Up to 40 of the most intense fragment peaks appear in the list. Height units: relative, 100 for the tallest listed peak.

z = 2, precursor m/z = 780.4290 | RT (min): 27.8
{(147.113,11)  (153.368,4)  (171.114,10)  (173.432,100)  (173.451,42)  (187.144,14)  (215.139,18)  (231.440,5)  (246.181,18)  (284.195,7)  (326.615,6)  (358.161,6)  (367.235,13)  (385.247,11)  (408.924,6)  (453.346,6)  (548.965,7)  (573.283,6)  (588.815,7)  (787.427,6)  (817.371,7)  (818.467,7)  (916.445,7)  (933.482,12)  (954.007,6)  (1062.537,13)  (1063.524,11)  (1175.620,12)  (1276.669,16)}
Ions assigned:
* 147.113 = y(1)
* 246.181 = y(2)
* 818.467 = y(7)
* 933.482 = y(8)
* 1062.537 = y(9)
* 1175.620 = y(10)
* 1276.669 = y(11)
* 171.114 = b(2)
* 284.195 = b(3)
* 385.247 = b(4)
* 367.235 = b(4)-18
* 358.161 = int LED
Leading candidate: GIITLEDSKLEDVK
Certainty: 99%
Modified residues: none; Cleavages seen: 8 of 13; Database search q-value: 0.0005; Organism: Clostridioides difficile; Stretches of unproven order: G1-I2, S8-D12

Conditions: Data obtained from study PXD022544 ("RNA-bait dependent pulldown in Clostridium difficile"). Species of origin: Clostridioides difficile 630. Bait RNAs coupled to adaptor-biotin streptavidin Dynabeads M-270; lysate applied, washed, eluted with LDS sample buffer; LC-MS/MS on Orbitrap Fusion. Sample details: strain: 630; material: cell lysate; extract: RNA-bait pull-down eluate (streptavidin beads). Protease for the digest: trypsin. Recorded with HCD fragmentation (instrument: Orbitrap Fusion).